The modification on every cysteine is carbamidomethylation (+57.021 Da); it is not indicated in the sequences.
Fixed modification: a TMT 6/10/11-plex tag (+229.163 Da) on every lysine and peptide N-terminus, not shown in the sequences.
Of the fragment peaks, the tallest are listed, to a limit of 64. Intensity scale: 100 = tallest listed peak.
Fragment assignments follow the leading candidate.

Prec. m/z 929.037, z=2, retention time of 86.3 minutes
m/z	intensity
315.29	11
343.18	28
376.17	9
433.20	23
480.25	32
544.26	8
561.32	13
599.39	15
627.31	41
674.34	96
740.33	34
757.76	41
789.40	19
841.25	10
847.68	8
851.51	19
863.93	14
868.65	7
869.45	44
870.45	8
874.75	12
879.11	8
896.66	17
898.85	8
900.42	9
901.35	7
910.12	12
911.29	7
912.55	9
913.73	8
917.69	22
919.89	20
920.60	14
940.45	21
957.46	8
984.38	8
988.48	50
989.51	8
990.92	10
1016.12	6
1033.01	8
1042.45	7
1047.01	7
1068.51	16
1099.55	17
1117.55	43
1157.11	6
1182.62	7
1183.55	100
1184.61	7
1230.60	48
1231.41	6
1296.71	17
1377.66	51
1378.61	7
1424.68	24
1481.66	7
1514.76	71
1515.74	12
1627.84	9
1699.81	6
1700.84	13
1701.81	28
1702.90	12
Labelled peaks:
y_1: 376.17
y_2: 433.20
y_3: 561.32
y_4: 674.34
y_5: 789.40
y_7: 988.48
y_8: 1117.55
y_9: 1230.60
y_10: 1377.66
y_11: 1514.76
y_11 2+: 757.76
b_1: 343.18
b_2: 480.25
b_3: 627.31
b_4: 740.33
b_5: 869.45
b_6: 940.45
b_7: 1068.51
b_8: 1183.55
b_9: 1296.71
b_10: 1424.68
b_11: 1481.66
y_3-NH3: 544.26
y_6-NH3: 900.42
y_8-H2O: 1099.55
b_5-H2O: 851.51
a_1: 315.29
a_3: 599.39
precursor-H2O 2+: 919.89
b_5 iso1: 870.45
y_7 iso1: 989.51
b_8 iso1: 1184.61
y_9 iso1: 1231.41
y_10 iso1: 1378.61
y_11 iso1: 1515.74
Peptide matches:
1. IHFIEAQDLQGK (0.99)
Elemental formula: C79[13C]8H139N19[15N]2O23; Cleavages seen: 11 of 11; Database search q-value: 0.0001; Neutral mass: 1856.059 Da; Residues the ladder does not order: none

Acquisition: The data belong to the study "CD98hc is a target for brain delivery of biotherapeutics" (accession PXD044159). This sample is of Homo sapiens origin. The digesting enzyme was trypsin. Measured on Orbitrap Fusion (CID). Expect fragment mass errors of up to 0.5 m/z.